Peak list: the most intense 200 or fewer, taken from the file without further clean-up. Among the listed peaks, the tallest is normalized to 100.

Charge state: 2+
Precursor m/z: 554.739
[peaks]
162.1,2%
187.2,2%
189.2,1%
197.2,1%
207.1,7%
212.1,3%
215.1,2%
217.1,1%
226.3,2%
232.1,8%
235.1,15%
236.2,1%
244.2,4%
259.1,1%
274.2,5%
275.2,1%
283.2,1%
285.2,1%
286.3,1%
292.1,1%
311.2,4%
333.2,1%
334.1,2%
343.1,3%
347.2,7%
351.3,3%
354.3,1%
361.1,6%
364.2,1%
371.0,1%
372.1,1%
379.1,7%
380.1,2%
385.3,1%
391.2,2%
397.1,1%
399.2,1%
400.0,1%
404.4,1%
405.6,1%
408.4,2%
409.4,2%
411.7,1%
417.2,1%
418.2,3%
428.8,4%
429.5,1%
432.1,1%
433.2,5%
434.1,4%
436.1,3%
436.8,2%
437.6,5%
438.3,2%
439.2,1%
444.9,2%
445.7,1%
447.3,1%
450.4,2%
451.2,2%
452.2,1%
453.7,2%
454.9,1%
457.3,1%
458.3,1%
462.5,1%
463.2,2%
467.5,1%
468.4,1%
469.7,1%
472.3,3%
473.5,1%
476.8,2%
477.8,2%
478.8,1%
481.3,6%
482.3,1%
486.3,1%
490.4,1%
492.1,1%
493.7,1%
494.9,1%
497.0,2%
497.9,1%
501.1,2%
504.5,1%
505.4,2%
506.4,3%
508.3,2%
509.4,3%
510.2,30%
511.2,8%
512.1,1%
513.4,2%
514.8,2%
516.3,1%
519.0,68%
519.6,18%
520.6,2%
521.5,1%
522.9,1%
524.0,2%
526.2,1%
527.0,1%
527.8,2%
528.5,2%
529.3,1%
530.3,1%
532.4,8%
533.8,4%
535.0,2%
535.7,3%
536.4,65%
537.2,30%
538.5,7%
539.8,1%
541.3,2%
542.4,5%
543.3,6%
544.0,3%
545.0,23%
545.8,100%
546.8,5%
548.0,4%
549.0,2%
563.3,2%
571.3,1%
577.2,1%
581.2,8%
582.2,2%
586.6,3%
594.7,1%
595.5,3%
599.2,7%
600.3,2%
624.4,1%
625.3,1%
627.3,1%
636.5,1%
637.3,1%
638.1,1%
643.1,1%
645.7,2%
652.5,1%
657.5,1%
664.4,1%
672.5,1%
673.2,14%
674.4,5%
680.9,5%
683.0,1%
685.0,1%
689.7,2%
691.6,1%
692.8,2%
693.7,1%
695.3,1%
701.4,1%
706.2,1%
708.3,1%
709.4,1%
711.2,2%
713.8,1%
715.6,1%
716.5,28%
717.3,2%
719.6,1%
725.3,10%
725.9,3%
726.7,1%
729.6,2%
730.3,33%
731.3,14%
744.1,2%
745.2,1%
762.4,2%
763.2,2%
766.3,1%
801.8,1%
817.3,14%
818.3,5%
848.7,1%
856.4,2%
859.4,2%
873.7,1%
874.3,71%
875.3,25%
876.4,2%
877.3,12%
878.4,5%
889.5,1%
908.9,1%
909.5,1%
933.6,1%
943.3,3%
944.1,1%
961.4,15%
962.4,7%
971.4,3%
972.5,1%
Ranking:
1) FSGSGYYDGR [almost certain, 99%]
PTMs: none
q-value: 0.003
Protein match: Ribulose bisphosphate carboxylase small subunit, chloroplastic (RBCS, A0A8T2U4L6)
Measured neutral mass: 1107.463 Da
Order taken from the database: G9-R10
Annotated peaks: a2 at 207.1, y2-NH3 at 215.1, y2 at 232.1, b2 at 235.1, b3-H2O at 274.2, y3 at 347.2, b4-H2O at 361.1, b4 at 379.1, b4 isotope at 380.1, b5-H2O at 418.2, b5 at 436.1, y4 at 510.2, y4 isotope at 511.2, p-H2O 2+ at 545.8, b6-H2O at 581.2, b6-H2O isotope at 582.2, b6 at 599.2, b6 isotope at 600.3, y5 at 673.2, y5 isotope at 674.4, y6 at 730.3, y6 isotope at 731.3, b7 at 762.4, y7 at 817.3, y7 isotope at 818.3, b8-H2O at 859.4, y8 at 874.3, y8 isotope at 875.3, b8 at 877.3, b8 isotope at 878.4, y9-H2O at 943.3, y9-H2O isotope at 944.1, y9 at 961.4, y9 isotope at 962.4

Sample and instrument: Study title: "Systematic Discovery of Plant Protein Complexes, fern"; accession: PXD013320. Species sampled: Ceratopteris richardii. Experimental condition: run type: fraction series; material: frond extract; extract: native extract, size exclusion chromatography. The protease used was trypsin. Which instrument? Orbitrap Fusion. Fragment tolerance: 0.5 m/z.